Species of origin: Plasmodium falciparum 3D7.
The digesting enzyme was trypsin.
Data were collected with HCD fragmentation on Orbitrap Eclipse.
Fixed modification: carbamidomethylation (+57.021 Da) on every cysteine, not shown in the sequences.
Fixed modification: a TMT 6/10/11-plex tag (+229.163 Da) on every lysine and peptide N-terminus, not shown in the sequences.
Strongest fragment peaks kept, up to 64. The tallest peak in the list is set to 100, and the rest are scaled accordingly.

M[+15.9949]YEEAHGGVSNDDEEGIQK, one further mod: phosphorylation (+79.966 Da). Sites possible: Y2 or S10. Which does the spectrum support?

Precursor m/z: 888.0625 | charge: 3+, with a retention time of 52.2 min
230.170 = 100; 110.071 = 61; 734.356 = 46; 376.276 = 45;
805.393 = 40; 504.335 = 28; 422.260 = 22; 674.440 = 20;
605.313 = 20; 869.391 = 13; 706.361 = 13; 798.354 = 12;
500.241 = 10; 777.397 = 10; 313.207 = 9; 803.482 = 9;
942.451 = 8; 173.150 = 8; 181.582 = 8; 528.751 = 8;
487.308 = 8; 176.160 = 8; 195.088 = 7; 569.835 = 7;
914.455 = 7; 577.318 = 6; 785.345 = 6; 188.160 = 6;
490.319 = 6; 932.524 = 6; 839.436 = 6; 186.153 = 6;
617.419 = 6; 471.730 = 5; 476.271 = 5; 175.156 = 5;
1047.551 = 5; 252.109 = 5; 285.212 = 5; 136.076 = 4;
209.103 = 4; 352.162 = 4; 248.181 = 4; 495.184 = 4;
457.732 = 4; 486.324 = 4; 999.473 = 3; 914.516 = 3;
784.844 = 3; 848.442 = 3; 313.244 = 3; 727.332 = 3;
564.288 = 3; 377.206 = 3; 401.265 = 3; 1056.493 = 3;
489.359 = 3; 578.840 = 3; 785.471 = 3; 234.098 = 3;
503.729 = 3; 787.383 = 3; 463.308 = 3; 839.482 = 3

The modified residue is S10: M[+15.9949]YEEAHGGVS[+79.9663]NDDEEGIQK. Placement on S10 fits b6(2+) at 503.729, b4 at 798.354 and b5 at 869.391; placement on Y2 does not.

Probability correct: 0.99
Fragment matches: 110.071: Imm-H, 136.076: Imm-Y, 230.170: cleaved tag, 252.109: internal HGG, 376.276: y1, 377.206: b1, 476.271: b2-64, 486.324: y2-18, 487.308: y2-17, 503.729: b6(2+), 504.335: y2, 605.313: b3-64, 617.419: y3, 674.440: y4, 734.356: b4-64, 785.471: y5-18, 798.354: b4, 803.482: y5, 805.393: b5-64, 869.391: b5, 914.516: y6-18, 932.524: y6, 942.451: b6-64, 999.473: b7-64, 1047.551: y7, 1056.493: b8-64